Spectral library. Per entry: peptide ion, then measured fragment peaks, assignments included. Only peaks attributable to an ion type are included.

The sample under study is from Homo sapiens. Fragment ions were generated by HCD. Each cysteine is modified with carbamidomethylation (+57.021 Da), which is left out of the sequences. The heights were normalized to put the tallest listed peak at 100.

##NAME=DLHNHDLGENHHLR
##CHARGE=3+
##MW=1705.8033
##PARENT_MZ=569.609
#mass/charge, RA, annotation
175.1192, 69, y1
201.1239, 74, a2
213.1348, 29, y3^2
225.0981, 18, int(HD-28)
251.1504, 25, int(LH)
252.1095, 72, int(HN)
253.0932, 19, int(HD)
281.6641, 37, y4^2
288.2039, 61, y2
309.1437, 23, b5^2
338.6859, 16, y5^2
366.1784, 45, b3
366.6564, 31, b6^2
367.1375, 15, int(NHD)
408.2366, 15, y3-17
425.2623, 100, y3
431.7176, 34, y7^2
480.2199, 25, b4
488.2594, 17, y8^2
493.5706, 15, y12^3
504.1947, 21, int(HNHD)
562.3221, 40, y4
617.2789, 17, b5
662.8142, 20, y11-17^2
676.3642, 41, y5
732.3079, 27, b6
862.4298, 63, y7
975.5188, 37, y8
1090.5381, 36, y9
$$$$
Reliability: 99%

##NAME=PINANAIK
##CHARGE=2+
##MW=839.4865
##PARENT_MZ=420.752
#mass/charge, RA, annotation
129.1030, 16, y1-18
130.0869, 16, y1-17
147.1134, 17, y1
158.0930, 5, int(NA-28)
183.1501, 100, a2
186.0882, 15, int(NA)
211.1449, 15, b2
257.1255, 8, int(ANA)
260.1979, 9, y2
299.1729, 6, int(INA)
300.1313, 10, int(NAN)
325.1880, 11, b3
331.2357, 8, y3
371.1686, 42, int(NANA)
396.2256, 4, b4
445.2782, 6, y4
510.2715, 4, b5
516.3157, 9, y5
564.2799, 6, b6-17
581.3035, 7, b6
613.3337, 9, y6-17
630.3598, 58, y6
743.4445, 25, y7
$$$$
Reliability: 99%

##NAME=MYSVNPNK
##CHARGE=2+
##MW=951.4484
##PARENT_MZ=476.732
#mass/charge, RA, annotation
129.1028, 14, y1-18
130.0869, 5, y1-17
136.0761, 29, Y immonium
147.1132, 6, y1
187.1081, 6, int(SV)
212.1036, 22, int(NP)
261.1565, 9, y2
267.1169, 100, a2
295.1116, 11, b2
301.1515, 6, int(SVN)
340.1987, 10, y3-18
341.1822, 15, y3-17
358.2095, 78, y3
364.1332, 7, b3-18
382.1434, 5, b3
455.2268, 11, y4-17
472.2526, 20, y4
571.3204, 9, y5
658.3544, 77, y6
803.4073, 6, y7-18
821.4184, 22, y7
$$$$
Reliability: 99%

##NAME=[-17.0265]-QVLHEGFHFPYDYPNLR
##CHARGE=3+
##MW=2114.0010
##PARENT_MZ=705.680
#mass/charge, RA, annotation
110.0721, 36, H immonium
120.0815, 32, F immonium
136.0763, 10, Y immonium
175.1199, 5, y1
233.1292, 15, int(PY-28)
261.1242, 7, int(PY)
376.1516, 14, int(PYD)
433.2577, 5, a4
461.2534, 9, b4
466.2263, 35, b8^2
499.3006, 25, y4
519.2589, 41, y8^2
539.7610, 9, b9^2
590.2947, 10, b5
592.7934, 12, y9^2
597.9474, 5, y14^3
647.3159, 8, b6
662.3651, 61, y5
727.3354, 9, b12^2
766.3884, 11, a7
777.3915, 34, y6
794.3863, 25, b7
896.4138, 5, y14^2
903.4516, 11, a8
931.4465, 28, b8
940.4567, 21, y7
1037.5103, 100, y8
1050.5219, 8, a9
1078.5171, 10, b9
1184.5757, 9, y9
$$$$
Reliability: 99%